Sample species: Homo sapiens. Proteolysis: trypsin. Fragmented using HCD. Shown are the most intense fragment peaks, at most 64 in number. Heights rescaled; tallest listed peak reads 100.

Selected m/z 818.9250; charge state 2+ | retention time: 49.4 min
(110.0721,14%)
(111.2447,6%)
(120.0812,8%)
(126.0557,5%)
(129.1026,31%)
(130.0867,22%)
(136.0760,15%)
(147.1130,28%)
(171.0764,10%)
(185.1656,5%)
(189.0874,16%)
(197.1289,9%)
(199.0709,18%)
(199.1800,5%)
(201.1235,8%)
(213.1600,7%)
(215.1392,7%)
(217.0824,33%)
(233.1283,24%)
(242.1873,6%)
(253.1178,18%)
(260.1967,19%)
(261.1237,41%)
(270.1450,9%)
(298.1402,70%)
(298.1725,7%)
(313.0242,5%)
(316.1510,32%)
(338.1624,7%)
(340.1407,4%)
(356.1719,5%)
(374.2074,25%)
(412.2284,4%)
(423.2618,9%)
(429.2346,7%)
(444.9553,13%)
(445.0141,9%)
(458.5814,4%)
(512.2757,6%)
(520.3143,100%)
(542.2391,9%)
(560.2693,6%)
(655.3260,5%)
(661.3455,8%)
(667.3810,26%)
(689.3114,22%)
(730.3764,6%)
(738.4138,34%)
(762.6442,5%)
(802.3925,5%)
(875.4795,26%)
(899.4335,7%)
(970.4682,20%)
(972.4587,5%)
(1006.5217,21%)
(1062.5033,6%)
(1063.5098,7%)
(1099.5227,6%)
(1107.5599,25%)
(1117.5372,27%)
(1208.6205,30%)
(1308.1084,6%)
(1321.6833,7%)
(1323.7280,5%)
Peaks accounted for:
* 147.1130 = y1
* 260.1967 = y2
* 423.2618 = y3
* 520.3143 = y4
* 667.3810 = y5
* 738.4138 = y6
* 875.4795 = y7
* 1006.5217 = y8
* 1107.5599 = y9
* 1208.6205 = y10
* 661.3455 = y11²⁺
* 217.0824 = b2
* 316.1510 = b3
* 429.2346 = b4
* 899.4335 = b8
* 970.4682 = b9
* 1117.5372 = b10
* 129.1026 = y1-H2O
* 130.0867 = y1-NH3
* 242.1873 = y2-H2O
* 199.0709 = b2-H2O
* 298.1402 = b3-H2O
* 512.2757 = b5-H2O
* 1099.5227 = b10-H2O
* 189.0874 = a2
* 185.1656 = internal-VL-CO
* 197.1289 = internal-LT-H2O
* 201.1235 = internal-TV
* 213.1600 = internal-VL
* 215.1392 = internal-LT
* 233.1283 = internal-PY-CO
* 261.1237 = internal-PY
* 356.1719 = internal-HAF
* 374.2074 = internal-PYI
* 110.0721 = Imm-H
* 120.0812 = Imm-F
* 136.0760 = Imm-Y
Peptide call: N[Deamidated]TVLTTMHAFPYIK
How sure: secure
PTMs: deamidation on N1; Theoretical neutral mass: 1635.8331 Da; Precursor error: +1.5 ppm; Share of listed intensity explained: 80%; Protein: Dedicator of cytokinesis protein 8 (DOCK8, Q8NF50); Protein positions: 1916-1929; Organism: Homo sapiens; Precursor neutral mass: 1635.835 Da; Order taken from the database: N1-T2